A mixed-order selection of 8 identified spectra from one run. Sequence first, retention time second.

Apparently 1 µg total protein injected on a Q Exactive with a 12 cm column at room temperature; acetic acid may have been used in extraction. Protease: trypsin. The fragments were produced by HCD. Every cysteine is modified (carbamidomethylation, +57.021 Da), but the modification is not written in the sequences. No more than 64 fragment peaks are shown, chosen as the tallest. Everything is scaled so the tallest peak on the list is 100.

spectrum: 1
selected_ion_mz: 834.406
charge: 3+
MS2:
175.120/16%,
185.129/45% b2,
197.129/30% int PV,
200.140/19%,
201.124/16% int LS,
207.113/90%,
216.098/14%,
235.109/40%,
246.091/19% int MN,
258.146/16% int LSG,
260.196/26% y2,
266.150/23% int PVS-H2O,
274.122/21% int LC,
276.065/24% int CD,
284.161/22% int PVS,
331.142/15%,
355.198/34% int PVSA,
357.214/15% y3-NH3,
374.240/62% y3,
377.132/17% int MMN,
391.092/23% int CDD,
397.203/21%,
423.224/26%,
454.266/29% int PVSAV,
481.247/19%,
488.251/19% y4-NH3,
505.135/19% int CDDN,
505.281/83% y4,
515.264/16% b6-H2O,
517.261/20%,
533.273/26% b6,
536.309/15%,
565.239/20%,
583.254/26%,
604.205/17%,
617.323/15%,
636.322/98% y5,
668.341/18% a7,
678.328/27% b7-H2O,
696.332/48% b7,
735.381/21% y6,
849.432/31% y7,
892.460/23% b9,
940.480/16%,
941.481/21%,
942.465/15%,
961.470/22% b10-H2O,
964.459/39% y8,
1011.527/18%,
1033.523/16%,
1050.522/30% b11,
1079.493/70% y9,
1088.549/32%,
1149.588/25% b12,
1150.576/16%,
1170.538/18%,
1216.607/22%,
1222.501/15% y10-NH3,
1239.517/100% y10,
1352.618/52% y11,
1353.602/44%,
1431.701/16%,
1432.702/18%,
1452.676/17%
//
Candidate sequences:
#1 ALSGGFYPVSAVLCDDNVMMNIK (confidence 99%)
RT (min): 79.2

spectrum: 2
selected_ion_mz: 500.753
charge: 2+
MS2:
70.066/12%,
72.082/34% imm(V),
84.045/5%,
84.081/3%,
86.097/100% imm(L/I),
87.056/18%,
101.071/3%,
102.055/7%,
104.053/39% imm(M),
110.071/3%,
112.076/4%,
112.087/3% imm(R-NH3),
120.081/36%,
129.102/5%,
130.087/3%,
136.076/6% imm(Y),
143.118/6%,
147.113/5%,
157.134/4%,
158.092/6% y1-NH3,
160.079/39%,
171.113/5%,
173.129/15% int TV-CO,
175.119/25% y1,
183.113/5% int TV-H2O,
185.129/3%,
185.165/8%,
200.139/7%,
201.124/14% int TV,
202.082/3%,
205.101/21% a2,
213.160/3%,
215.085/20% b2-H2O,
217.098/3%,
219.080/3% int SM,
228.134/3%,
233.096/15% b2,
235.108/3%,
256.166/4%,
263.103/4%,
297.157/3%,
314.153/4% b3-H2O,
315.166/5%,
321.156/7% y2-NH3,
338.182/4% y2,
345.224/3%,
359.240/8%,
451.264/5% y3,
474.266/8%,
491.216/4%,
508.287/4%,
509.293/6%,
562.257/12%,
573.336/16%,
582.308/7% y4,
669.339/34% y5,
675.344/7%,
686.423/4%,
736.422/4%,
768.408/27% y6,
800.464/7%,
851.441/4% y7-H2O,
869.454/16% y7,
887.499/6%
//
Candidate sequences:
#1 MTVSMLYR (confidence 99%)
RT (min): 39.8

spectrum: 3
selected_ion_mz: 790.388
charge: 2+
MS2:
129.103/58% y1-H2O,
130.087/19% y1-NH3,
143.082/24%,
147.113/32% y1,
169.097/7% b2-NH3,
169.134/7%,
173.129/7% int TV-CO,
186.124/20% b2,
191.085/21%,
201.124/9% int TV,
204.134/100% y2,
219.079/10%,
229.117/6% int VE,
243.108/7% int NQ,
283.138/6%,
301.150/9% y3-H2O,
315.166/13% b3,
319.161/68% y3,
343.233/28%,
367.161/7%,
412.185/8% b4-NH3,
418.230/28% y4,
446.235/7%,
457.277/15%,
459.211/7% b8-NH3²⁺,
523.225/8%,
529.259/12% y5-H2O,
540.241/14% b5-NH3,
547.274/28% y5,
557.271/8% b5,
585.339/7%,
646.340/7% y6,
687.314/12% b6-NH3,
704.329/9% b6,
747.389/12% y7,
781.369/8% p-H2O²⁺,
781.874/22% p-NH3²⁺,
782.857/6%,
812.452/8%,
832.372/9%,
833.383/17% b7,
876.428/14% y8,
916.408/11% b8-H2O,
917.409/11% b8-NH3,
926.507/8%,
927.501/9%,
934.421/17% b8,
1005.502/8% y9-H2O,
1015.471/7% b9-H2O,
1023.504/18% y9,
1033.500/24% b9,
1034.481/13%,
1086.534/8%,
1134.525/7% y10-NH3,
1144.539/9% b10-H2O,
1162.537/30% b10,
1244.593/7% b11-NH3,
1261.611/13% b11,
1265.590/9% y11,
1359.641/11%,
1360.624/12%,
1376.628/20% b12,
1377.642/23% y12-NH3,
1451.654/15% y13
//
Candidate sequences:
#1 KGENQFETVEVDGK (confidence 99%)
RT (min): 25.2

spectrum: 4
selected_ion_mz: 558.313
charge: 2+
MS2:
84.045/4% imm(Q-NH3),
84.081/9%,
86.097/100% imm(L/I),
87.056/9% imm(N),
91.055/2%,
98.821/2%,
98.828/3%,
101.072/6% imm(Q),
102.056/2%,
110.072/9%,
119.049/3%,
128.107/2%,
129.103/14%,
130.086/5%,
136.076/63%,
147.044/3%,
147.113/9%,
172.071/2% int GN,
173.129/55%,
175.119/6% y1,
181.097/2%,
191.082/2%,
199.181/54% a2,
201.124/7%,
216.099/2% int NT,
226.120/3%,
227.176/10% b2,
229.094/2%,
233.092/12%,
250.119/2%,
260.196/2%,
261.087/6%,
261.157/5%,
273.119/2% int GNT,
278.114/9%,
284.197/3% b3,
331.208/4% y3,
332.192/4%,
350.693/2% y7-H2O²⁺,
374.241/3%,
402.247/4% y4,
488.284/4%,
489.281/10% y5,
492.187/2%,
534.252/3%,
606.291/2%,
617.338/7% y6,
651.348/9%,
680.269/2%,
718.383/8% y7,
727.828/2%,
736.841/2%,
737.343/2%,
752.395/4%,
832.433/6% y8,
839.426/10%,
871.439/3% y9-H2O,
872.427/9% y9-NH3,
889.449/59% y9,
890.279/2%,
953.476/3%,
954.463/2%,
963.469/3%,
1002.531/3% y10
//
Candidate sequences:
#1 LIGNTQSAGVR (confidence 99%)
RT (min): 16.2

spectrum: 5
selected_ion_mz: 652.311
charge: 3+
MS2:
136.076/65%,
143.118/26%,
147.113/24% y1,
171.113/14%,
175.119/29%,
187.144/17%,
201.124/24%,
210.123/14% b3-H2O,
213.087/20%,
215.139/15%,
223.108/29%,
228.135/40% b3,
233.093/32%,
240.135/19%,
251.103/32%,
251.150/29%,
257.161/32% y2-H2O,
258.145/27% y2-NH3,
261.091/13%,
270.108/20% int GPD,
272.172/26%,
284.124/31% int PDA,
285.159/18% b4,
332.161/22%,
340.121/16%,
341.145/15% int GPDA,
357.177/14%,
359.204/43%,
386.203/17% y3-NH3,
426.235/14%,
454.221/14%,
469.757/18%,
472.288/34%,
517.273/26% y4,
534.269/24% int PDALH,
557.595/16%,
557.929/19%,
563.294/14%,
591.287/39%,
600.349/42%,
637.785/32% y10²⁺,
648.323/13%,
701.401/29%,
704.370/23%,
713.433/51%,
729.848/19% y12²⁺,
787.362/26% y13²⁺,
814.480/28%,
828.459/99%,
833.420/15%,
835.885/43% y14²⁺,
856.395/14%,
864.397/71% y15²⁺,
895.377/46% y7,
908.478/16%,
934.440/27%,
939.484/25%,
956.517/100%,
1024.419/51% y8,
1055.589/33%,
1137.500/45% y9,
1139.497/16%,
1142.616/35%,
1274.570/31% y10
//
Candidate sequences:
#1 GGLGPDALHLESCMNQQK (confidence 99%)
RT (min): 43.9

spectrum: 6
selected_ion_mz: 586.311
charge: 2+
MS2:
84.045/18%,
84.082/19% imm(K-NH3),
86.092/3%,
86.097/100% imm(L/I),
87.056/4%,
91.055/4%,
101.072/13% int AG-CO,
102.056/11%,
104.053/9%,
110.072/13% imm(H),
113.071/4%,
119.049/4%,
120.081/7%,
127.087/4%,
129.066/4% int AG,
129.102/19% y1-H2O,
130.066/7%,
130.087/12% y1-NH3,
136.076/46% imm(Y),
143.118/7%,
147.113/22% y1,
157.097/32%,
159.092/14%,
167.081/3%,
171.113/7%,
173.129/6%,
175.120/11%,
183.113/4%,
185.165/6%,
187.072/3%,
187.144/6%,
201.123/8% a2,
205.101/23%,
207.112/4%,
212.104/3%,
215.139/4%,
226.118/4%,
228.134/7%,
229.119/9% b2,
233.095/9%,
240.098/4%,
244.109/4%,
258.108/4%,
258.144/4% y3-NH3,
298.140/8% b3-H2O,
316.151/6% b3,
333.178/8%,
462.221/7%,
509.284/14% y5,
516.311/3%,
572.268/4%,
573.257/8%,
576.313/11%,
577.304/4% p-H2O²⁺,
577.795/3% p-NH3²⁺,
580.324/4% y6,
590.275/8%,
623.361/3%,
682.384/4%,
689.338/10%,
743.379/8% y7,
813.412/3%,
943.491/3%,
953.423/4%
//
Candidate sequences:
#1 LDSLYAPHAGK (confidence 99%)
RT (min): 36.5

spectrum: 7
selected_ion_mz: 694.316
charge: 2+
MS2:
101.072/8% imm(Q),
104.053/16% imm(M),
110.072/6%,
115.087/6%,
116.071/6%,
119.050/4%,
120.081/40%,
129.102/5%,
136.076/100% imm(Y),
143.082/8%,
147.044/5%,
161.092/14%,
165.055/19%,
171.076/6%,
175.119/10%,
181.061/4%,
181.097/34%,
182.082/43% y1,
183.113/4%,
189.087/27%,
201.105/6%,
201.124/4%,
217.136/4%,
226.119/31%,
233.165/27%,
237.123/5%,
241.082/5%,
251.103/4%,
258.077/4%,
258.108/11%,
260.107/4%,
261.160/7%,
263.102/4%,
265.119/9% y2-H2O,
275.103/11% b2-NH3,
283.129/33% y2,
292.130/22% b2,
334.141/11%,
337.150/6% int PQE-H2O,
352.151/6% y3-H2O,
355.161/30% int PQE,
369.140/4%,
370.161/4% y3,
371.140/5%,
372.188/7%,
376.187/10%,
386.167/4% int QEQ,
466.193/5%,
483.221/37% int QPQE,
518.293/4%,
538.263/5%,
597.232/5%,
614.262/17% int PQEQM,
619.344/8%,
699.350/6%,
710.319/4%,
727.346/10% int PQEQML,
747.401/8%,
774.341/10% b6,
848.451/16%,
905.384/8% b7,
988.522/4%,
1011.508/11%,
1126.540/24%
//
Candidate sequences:
#1 YQPQEQMLSTY (confidence 99%)
RT (min): 44.9

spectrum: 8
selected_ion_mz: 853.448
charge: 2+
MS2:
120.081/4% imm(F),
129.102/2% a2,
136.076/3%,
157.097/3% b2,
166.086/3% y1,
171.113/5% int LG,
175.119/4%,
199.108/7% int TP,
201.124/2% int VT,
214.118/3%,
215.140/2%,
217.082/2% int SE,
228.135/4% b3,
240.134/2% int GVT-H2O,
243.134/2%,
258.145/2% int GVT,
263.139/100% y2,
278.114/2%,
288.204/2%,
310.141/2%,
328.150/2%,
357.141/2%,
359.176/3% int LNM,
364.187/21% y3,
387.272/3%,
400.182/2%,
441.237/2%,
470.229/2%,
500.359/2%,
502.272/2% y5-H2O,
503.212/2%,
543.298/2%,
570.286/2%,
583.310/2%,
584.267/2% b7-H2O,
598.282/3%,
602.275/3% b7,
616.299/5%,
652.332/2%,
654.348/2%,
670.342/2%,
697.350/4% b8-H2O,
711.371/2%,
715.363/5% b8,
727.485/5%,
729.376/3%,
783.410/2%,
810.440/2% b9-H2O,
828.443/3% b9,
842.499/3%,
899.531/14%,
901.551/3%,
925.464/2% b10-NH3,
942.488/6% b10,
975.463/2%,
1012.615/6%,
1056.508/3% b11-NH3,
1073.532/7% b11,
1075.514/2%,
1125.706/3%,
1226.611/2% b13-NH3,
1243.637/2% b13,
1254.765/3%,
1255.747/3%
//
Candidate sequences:
#1 VGASESALLNMLGVTPF (confidence 99%)
RT (min): 92.6